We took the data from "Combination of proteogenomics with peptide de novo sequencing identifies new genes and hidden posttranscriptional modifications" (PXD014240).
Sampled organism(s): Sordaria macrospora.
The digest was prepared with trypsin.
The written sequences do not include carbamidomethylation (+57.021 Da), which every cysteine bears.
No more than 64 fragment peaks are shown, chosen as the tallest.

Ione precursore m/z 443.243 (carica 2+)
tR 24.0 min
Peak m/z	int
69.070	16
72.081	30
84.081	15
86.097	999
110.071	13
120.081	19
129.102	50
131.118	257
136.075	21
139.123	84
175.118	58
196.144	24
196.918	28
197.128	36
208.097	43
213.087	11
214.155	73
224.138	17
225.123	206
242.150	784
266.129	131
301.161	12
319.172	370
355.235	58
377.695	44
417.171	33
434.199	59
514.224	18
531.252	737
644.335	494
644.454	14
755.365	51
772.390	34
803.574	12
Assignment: IQLPDGSR (99%)
Intensity explained: 86%
Cleavages seen: 6 of 7
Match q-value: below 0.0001
Protein's organism: Sordaria macrospora
Neutral mass: 884.471 Da
Fragment annotation: {"L/I immonium": 86.097, "y1": 175.118, "PD internal": 213.087, "a2": 214.155, "b2-18": 224.138, "b2-17": 225.123, "b2": 242.150, "y5^2": 266.129, "y3-18": 301.161, "y3": 319.172, "b3": 355.235, "y7-18^2": 377.695, "y4-17": 417.171, "y4": 434.199, "y5-17": 514.224, "y5": 531.252, "y6": 644.335, "y7-17": 755.365, "y7": 772.390}